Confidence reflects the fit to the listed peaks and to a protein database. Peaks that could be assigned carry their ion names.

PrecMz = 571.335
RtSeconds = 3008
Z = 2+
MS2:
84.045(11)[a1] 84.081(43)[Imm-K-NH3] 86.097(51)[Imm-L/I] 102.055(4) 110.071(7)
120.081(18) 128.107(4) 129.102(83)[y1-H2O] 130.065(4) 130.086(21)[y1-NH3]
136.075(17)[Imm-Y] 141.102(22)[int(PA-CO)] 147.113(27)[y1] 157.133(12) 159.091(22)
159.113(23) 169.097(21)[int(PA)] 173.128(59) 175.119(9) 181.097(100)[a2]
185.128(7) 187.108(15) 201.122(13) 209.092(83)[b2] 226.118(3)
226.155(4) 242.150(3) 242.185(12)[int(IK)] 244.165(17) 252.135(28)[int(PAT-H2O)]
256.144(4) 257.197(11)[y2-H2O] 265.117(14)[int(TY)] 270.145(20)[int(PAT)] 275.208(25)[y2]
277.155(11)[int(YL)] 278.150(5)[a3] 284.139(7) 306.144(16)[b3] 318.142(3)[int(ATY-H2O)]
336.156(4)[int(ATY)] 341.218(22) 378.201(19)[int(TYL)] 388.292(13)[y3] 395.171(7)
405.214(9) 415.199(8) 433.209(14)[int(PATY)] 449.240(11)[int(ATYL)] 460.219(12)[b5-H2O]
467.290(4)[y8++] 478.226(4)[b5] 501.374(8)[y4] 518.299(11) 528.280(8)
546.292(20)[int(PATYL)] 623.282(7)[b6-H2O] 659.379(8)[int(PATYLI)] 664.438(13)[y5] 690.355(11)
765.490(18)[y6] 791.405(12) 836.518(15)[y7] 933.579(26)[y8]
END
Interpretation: [Gln->pyro-Glu]-QPPATYLIKK, probability 99%
Chemical formula: C55H88N12O14
Calculated mass: 1140.6543 Da
Intensity explained: 72%
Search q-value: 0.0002

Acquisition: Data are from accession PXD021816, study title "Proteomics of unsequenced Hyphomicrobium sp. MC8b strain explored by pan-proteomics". The sample was obtained from Hyphomicrobium sp. MC8b. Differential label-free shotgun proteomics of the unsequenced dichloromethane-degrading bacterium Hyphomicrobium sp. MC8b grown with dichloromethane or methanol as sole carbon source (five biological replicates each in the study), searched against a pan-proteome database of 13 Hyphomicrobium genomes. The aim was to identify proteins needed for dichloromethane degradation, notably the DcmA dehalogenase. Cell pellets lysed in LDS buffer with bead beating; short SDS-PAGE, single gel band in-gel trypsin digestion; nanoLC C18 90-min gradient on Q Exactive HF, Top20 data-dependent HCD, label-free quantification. Conditions of this sample: strain: MC8b; material: cells; medium: mineral minimal medium; time: exponential phase; genome: PRJEB40967. Proteins were proteolysed with trypsin. Data acquired on Q Exactive HF.